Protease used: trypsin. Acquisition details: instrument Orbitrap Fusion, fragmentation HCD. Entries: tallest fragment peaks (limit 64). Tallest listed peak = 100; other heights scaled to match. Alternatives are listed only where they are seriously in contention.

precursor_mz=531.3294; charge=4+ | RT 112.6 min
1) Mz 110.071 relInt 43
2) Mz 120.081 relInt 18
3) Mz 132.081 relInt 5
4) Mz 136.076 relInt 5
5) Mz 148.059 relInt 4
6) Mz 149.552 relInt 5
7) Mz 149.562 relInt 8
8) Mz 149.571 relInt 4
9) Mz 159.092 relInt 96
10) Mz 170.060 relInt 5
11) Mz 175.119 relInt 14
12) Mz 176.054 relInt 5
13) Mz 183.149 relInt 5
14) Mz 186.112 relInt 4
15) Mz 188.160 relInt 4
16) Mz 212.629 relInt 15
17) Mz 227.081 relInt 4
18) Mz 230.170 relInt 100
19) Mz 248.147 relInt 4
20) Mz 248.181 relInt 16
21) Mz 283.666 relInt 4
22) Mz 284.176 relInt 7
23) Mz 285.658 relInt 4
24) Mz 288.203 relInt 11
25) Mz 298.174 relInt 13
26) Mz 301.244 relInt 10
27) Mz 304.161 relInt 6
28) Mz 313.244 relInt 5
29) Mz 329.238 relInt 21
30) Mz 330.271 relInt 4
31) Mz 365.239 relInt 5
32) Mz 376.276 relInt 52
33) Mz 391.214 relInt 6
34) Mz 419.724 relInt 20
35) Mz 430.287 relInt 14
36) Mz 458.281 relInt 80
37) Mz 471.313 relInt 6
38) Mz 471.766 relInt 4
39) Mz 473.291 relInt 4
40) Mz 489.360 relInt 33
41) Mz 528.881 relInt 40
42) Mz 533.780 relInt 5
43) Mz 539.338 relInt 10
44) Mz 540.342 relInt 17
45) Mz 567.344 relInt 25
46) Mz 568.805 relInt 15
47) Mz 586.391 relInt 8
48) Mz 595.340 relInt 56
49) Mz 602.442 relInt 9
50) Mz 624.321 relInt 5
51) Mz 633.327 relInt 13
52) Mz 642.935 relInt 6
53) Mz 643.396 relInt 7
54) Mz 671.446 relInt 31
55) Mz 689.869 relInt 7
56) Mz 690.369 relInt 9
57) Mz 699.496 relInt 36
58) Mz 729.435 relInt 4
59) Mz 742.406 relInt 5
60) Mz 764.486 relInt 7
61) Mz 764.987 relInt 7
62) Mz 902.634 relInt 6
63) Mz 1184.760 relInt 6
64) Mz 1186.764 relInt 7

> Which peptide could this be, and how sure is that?
  [TMT6plex]-VEHWGLDK[TMT6plex]PLLK[TMT6plex], probability 99%

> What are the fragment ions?
110.07 imm(H); 159.09 imm(W); 230.17 tag ion; 298.17 b3++; 301.24 a1; 329.24 b1; 376.28 y1; 391.21 b4++; 419.72 b5++; 430.29 a2; 458.28 b2; 473.29 internal-DK[TMT6plex]; 489.36 y2; 528.88 y5++; 533.78 b7++; 567.34 a3; 586.39 y6++; 595.34 b3; 602.44 y3; 642.94 y7++; 643.40 internal-GLDK[TMT6plex]; 671.45 y8++; 699.50 y4; 764.49 y9++; 764.99 y9++ isotope

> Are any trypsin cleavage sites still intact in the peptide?
None.

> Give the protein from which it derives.
SLA class II histocompatibility antigen, DQ haplotype C alpha chain (P15980), residues 190 to 201; number of other genes with the same peptide: 36.

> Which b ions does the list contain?
b1, b2, b3, b4, b5 and b7.

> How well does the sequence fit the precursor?
The expected m/z is 531.3302, making the error -1.6 ppm.